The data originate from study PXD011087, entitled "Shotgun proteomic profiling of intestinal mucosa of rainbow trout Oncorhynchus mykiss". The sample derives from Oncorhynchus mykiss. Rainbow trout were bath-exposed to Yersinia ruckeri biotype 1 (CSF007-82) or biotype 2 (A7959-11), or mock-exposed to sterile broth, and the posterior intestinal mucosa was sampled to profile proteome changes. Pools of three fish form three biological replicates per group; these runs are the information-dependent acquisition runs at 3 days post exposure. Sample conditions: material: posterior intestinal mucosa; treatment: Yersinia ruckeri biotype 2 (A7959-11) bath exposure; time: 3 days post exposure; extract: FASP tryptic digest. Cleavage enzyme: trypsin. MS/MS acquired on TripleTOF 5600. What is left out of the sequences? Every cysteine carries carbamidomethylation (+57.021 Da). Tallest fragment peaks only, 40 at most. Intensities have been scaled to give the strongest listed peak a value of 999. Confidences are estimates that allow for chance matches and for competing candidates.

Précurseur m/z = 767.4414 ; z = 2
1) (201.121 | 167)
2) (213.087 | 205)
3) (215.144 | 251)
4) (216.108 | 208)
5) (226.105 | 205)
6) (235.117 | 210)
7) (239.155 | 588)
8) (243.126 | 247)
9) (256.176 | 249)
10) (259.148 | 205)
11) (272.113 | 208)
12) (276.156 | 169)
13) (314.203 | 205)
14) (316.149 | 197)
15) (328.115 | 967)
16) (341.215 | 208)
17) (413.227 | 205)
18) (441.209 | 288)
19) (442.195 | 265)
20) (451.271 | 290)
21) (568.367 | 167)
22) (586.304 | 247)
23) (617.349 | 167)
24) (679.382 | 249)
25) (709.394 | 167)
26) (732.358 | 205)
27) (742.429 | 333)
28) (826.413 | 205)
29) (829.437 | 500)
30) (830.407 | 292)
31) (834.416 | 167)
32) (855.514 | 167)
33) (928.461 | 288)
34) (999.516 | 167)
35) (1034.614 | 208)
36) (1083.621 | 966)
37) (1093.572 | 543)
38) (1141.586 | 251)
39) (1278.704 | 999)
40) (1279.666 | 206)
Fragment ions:
451.271 → y3 +YLR
679.382 → y5 +ID
1034.614 → y8 +IEL
1278.704 → y10 +PF
256.176 → b2 +VR
742.429 → b6
855.514 → b7 +L
1083.621 → b9 +ID
709.394 → y11-17^2
239.155 → b2-17
Assignment: VRPFIELIDYLR
Posterior probability: 0.90
Also possible: n/a
Elemental formula: C73H116N18O18
Precursor mass error: -2.1 ppm
Matched intensity: 35%
Bonds covered: 5 of 11
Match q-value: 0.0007
Measured neutral mass: 1532.868 Da